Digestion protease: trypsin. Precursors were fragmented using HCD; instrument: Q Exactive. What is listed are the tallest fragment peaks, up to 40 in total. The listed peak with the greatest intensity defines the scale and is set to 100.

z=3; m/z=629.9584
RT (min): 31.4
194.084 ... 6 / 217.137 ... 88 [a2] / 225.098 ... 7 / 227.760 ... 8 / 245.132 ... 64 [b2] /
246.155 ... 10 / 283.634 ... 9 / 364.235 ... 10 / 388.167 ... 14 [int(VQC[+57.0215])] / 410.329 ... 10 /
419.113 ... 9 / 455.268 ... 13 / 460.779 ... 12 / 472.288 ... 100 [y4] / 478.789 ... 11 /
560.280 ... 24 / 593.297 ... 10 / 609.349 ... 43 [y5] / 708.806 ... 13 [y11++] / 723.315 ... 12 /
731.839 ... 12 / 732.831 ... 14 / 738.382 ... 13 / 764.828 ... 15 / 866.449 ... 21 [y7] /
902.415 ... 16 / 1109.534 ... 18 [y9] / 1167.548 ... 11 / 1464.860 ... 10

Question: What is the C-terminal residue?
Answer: Arginine, i.e. R.

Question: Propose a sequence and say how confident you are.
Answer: MLVQC[+57.0215]M[+15.9949]QDQEHPSIR, very strong

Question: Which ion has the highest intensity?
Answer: m/z 472.288: y4, the last 4 residues (PSIR), charge 1+.

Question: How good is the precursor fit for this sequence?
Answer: The computed m/z is 629.9552; the error is therefore +5.1 ppm.